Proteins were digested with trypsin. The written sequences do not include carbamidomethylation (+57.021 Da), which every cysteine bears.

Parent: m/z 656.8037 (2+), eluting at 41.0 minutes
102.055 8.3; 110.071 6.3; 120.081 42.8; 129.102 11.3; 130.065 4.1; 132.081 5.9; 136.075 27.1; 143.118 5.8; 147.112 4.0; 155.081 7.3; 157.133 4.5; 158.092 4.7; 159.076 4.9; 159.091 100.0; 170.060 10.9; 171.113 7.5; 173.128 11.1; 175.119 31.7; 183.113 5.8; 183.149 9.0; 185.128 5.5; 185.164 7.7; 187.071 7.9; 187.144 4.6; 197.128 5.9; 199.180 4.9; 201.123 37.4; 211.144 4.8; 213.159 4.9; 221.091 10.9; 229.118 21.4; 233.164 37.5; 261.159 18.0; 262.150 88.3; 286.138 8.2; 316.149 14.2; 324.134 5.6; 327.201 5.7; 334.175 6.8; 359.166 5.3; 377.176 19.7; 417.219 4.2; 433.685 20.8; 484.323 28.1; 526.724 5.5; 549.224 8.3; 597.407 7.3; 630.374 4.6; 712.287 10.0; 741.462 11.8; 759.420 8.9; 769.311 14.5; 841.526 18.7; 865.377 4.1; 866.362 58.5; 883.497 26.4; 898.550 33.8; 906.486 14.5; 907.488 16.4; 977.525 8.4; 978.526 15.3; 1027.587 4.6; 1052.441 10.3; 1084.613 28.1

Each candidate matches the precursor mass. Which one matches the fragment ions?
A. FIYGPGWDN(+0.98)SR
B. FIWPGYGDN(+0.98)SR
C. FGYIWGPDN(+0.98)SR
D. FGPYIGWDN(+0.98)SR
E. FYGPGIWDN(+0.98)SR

Answer: B

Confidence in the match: 99%
Fragment matches: imm(F) at 120.08 | imm(Y) at 136.08 | PG internal at 155.08 | y1-NH3 at 158.09 | imm(W) at 159.09 | y1 at 175.12 | GY internal at 221.09 | a2 at 233.16 | b2 at 261.16 | y2 at 262.15 | y3-H2O at 359.17 | y3 at 377.18 | y8²⁺ at 433.69 | y9²⁺ at 526.72 | y5 at 549.22 | y6 at 712.29 | y7 at 769.31 | y8 at 866.36 | y9 at 1052.44